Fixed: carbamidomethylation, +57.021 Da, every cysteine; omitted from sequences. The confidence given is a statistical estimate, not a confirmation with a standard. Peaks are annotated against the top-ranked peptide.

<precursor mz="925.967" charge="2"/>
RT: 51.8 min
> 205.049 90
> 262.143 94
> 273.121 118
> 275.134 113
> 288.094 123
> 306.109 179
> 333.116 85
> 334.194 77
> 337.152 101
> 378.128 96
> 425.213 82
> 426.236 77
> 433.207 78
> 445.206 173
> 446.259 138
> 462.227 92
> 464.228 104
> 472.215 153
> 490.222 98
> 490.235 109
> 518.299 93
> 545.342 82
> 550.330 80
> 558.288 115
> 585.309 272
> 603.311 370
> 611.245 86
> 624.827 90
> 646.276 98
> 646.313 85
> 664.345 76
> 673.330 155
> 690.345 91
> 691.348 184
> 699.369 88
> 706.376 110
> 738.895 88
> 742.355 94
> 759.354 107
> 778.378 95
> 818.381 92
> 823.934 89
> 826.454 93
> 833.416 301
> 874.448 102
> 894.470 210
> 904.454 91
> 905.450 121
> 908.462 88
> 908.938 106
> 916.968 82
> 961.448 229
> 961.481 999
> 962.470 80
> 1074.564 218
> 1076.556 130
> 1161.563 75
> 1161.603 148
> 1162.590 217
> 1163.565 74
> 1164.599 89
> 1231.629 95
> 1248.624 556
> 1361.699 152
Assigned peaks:
ion	m/z
b(3)-H2O+	288.094
b(3)+	306.109
internal M(ox)TAL	433.207
b(5)-H2O+	472.215
b(5)+	490.235
y(5)+	545.342
b(6)-H2O+	585.309
b(6)+	603.311
y(12)++	624.827
b(7)+	690.345
b(8)-H2O+	759.354
y(16)++	823.934
y(7)+	833.416
y(8)+	904.454
precursor-H2O++	916.968
y(9)+	961.481
y(10)+	1074.564
y(11)+	1161.603
y(12)-NH3+	1231.629
y(12)+	1248.624
y(13)+	1361.699
Candidate sequences: {"GM(ox)TALLSSLGAQCVIASR": 0.99}
Formula: C76H135N23O26S2
Calculated mass: 1849.9390 Da
Matched intensity: 48%
Bonds covered: 10 of 17

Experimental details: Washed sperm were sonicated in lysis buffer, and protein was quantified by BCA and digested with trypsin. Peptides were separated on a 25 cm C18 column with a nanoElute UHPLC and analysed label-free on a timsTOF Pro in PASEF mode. Sample conditions: organism: Macaca fascicularis; material: sperm. Protein digestion was performed with trypsin. The instrument used was timsTOF Pro.